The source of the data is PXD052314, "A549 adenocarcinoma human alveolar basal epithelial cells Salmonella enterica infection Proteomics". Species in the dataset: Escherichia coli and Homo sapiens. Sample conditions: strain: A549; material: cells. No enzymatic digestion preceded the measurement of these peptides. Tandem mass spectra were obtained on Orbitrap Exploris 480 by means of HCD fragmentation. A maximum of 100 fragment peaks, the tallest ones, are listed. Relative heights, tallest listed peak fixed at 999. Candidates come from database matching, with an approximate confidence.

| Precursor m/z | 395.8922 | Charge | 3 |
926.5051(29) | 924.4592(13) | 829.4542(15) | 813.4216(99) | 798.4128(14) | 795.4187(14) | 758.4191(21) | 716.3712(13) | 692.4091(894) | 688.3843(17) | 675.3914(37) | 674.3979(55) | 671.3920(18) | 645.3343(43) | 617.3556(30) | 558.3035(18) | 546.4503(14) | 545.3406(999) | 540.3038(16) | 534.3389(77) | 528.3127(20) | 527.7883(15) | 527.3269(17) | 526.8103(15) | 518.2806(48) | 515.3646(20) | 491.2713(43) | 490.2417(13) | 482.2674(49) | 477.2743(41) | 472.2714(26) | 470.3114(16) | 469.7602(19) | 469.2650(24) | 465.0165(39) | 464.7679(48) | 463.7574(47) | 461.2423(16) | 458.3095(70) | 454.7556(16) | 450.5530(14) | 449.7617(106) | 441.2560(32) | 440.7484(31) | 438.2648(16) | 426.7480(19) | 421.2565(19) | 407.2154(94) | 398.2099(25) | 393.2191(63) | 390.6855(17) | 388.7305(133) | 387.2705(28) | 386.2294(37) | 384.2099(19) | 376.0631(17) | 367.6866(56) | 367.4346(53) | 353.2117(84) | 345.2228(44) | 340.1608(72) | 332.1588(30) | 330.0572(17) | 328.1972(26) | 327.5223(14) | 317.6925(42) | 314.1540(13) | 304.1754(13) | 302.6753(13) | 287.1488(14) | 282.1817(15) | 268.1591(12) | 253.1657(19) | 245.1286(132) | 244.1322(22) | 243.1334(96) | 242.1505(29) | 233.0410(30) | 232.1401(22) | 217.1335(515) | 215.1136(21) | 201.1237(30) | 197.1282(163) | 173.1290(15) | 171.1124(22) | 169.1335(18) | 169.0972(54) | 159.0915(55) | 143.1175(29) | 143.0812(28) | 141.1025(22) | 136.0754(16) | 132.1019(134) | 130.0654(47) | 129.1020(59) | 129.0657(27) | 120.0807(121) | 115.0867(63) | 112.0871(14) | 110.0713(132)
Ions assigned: y1+ (132.1019), b2+ (171.1124), b3+ (242.1505), b7+ (645.3343), b8+ (716.3712), b9+ (813.4216), b10+ (926.5051), b9-H2O+ (795.4187), a2+ (143.1175), F immonium (120.0807)
Putative peptide: GLAAAFNAPLAGI [fairly high]
Theoretical neutral mass: 1184.6554 Da
Precursor error: -0.5 ppm
Cleavages seen: 7 of 12
Protein match: H(+)/Cl(-) exchange transporter ClcA (clcA, P58244)
Protein positions: 185-197
Organism: Escherichia coli
Neutral mass: 1184.655 Da
Order taken from the database: G1-L2, A4-N7, A11-G12